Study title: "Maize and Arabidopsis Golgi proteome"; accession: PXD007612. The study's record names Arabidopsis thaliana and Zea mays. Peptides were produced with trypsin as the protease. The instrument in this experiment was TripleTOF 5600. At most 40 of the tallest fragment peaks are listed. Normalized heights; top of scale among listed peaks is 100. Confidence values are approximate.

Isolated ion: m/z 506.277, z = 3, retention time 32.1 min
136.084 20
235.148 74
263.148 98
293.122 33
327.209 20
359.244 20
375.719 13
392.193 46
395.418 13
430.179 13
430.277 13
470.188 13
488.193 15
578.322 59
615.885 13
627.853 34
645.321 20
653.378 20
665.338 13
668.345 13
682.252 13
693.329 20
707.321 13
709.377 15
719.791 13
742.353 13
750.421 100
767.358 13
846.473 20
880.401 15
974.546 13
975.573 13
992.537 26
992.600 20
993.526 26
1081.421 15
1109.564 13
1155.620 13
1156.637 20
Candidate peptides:
1. VYVYELPTKYNK (high)
PTMs: none; Chemical formula: C73H109N15O20; Calculated monoisotopic mass: 1515.7973 Da; Intensity explained: 65%; Backbone bonds with an ion: 6 of 11; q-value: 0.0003; Stretches of unproven order: E5-L6, T8-K12
Assigned peaks:
136.084 20 none
235.148 74 a2
263.148 98 b2
293.122 33 int. YE
327.209 20 int. PTK
359.244 20 none
375.719 13 y6++
392.193 46 int. VYE
395.418 13 none
430.179 13 none
430.277 13 none
470.188 13 none
488.193 15 none
578.322 59 y9++
615.885 13 none
627.853 34 y10++
645.321 20 none
653.378 20 y5
665.338 13 none
668.345 13 none
682.252 13 none
693.329 20 none
707.321 13 none
709.377 15 y11++
719.791 13 none
742.353 13 none
750.421 100 y6
767.358 13 none
846.473 20 b7-H2O
880.401 15 none
974.546 13 y8-H2O
975.573 13 y8-NH3
992.537 26 y8
992.600 20 none
993.526 26 y8 13C
1081.421 15 none
1109.564 13 none
1155.620 13 y9
1156.637 20 none